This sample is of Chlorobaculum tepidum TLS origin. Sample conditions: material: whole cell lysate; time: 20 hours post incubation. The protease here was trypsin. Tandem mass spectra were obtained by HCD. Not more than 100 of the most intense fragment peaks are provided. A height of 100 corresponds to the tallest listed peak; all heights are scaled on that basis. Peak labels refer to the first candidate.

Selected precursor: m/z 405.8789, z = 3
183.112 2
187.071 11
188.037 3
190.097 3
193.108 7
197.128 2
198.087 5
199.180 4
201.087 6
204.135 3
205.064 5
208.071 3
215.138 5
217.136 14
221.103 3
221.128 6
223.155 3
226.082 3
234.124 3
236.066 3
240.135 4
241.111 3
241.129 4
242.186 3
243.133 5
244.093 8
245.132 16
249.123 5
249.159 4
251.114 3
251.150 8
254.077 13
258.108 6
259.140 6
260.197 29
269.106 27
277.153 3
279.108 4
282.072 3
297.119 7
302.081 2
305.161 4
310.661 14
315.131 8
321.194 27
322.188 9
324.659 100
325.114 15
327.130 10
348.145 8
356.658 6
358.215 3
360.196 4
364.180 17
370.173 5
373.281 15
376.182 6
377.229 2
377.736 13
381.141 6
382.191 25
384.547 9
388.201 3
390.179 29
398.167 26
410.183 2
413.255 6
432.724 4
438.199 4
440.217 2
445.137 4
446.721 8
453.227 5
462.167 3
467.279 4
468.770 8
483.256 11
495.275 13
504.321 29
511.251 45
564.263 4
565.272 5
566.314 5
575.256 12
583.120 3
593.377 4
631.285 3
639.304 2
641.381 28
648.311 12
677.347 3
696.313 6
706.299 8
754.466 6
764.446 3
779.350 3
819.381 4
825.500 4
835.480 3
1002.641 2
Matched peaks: 260.197 -> y2+ +LK, 373.281 -> y3+ +L, 504.321 -> y4+ +M, 641.381 -> y5+ +H, 321.194 -> y5++, 754.466 -> y6+ +I, 377.736 -> y6++, 825.500 -> y7+ +A, 413.255 -> y7++, 205.064 -> b2+ +M(ox)G, 462.167 -> b5+ +GEA, 575.256 -> b6+ +I, 356.658 -> b7++ +H, 242.186 -> y2-H2O+, 468.770 -> y8-H2O++, 198.087 -> b3-CH4SO+, 327.130 -> b4-CH4SO+, 398.167 -> b5-CH4SO+, 511.251 -> b6-CH4SO+, 648.311 -> b7-CH4SO+, 779.350 -> b8-CH4SO+, 384.547 -> prec-CH4SO+++, 226.082 -> internal GGE-H2O, 244.093 -> internal GGE, 258.108 -> internal GEA, 315.131 -> internal GGEA, 322.188 -> internal AIH, 358.215 -> internal MLL, 382.191 -> internal IHM, 453.227 -> internal AIHM, 495.275 -> internal IHML
Putative peptide: M(ox)GGEAIHMLLK (0.99)
Modified residues: oxidation on M1
Chemical formula: C52H90N14O15S2
Precursor error: -0.2 ppm
Bond coverage: 7 of 10
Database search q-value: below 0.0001
Species: Chlorobaculum tepidum
Neutral mass: 1214.615 Da